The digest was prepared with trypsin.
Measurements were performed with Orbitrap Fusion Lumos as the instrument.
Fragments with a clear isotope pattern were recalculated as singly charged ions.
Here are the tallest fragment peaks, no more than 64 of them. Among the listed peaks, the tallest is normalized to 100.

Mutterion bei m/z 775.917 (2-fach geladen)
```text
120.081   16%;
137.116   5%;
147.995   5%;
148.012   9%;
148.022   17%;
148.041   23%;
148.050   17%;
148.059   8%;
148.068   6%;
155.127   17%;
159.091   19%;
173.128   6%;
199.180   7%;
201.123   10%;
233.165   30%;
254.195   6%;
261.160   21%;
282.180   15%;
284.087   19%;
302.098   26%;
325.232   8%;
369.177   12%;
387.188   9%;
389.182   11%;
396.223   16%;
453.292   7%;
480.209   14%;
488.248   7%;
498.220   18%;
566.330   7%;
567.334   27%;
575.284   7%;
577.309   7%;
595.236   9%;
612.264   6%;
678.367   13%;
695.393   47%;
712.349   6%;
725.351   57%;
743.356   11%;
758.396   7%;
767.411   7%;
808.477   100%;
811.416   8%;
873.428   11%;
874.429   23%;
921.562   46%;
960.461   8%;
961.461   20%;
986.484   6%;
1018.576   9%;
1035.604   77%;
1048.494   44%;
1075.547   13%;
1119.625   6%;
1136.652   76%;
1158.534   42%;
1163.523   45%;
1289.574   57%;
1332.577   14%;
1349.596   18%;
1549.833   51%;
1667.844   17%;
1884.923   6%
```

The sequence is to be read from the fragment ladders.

The 2+ precursor ion, m/z 775.917, has neutral mass 1549.819 Da.

Series: y; read from: C-terminus; start: water plus a proton (19.018):
y1 155.127: +136.109 = K(+8.01)
y2 254.195: +99.068 = V
y3 325.232: +71.037 = A
y4 453.292: +128.060 = Q
y5 567.334: +114.042 = N
y6 695.393: +128.059 = Q
y7 808.477: +113.084 = L/I
y8 921.562: +113.085 = L/I
y9 1035.604: +114.042 = N
y10 1136.652: +101.048 = T
MH+ exceeds the last y ion by 414.17, corresponding to a gap (residues unknown)

b ladder, starting at 1.007 for a proton, read from the N-terminus:
b ion 302.098: +301.091 = a gap (could be D + W, in either order)
b ion 743.356: +441.258 = a gap (residues unknown)

b 302.098 plus y 1136.652 differs from the neutral mass plus two protons by 113.08 = L/I

Result: [gap 301.091]LTNLLQNQAVK[+8.0142], incomplete where a mass is shown. L stands for leucine or isoleucine, which have the same mass.

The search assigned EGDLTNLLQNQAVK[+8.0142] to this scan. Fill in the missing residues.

301.091 Da is EGD, whose residues add up to 301.091.
Whole peptide: calculated 1549.819 Da, measured 1549.819.

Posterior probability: 99%
Fragment assignments: 155.127 -> y1 | 254.195 -> y2 | 325.232 -> y3 | 453.292 -> y4 | 567.334 -> y5 | 695.393 -> y6 | 808.477 -> y7 | 921.562 -> y8 | 1035.604 -> y9 | 1136.652 -> y10 | 302.098 -> b3 | 743.356 -> b7 | 137.116 -> y1-H2O | 678.367 -> y6-NH3 | 1018.576 -> y9-NH3 | 1119.625 -> y10-NH3 | 284.087 -> b3-H2O | 498.220 -> b5-H2O | 612.264 -> b6-H2O | 725.351 -> b7-H2O | 767.411 -> precursor-NH3++ | 387.188 -> int GDLT